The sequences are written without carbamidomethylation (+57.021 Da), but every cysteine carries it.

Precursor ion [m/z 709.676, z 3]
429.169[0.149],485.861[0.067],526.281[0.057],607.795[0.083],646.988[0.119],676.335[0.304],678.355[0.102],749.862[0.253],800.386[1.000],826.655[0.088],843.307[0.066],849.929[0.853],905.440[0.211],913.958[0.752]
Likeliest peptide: DGQQVTFHYIGYNESGRR
P(correct): 0.90
PTMs: none | Bond coverage: 6 of 17 | Neutral mass: 2126.006 Da | Stretches of unproven order: D1-Q3, Y9-R18
Fragment matches: 607.795 (y10++); 676.335 (y11++); 749.862 (y12++); 800.386 (y13++); 849.929 (y14++); 913.958 (y15++); 429.169 (b4); 905.440 (y15-NH3++)

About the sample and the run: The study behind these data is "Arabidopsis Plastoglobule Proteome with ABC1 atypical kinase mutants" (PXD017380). Organism(s): Arabidopsis thaliana. Thylakoids pelleted from leaf homogenate; plastoglobules released by sonication and floated on sucrose, lyophilized; SDS-PAGE, lanes cut into 7 or 9 slices, in-gel trypsin digestion; label-free nano-LC-MS/MS on Q Exactive. The sample: strain: Col-0; time: 2.5 weeks growth; medium: soil, 16 hour photoperiod. enzyme=trypsin. The experiment used Q Exactive as its mass spectrometer.